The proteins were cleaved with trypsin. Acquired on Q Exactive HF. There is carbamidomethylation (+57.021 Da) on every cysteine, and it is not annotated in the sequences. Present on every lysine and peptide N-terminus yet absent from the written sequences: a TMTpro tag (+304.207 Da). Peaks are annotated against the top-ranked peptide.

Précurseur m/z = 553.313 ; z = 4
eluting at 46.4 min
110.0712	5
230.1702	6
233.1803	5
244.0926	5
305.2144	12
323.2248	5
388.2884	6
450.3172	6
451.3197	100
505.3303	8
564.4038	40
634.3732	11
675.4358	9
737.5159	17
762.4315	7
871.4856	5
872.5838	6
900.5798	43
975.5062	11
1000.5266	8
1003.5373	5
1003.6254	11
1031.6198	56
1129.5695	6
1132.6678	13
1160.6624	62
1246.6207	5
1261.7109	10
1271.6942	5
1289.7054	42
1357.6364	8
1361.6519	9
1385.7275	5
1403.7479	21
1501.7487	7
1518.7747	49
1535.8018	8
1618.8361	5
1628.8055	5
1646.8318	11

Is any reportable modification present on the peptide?
Nope.

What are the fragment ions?
244.0926 internal-EN, 305.2144 whole tag, 451.3197 y1, 564.4038 y2, 675.4358 y3-NH3, 737.5159 b1, 872.5838 a2, 900.5798 b2, 1003.6254 a3, 1031.6198 b3, 1132.6678 a4, 1160.6624 b4, 1261.7109 a5, 1271.6942 b5-H2O, 1289.7054 b5, 1385.7275 b6-H2O, 1403.7479 b6, 1501.7487 b7-NH3, 1518.7747 b7, 1618.8361 a8, 1646.8318 b8

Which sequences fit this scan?
1. KYMEENDQLK, 99%

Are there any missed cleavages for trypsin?
1 skipped, after K1.

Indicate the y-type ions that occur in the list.
y1 and y2.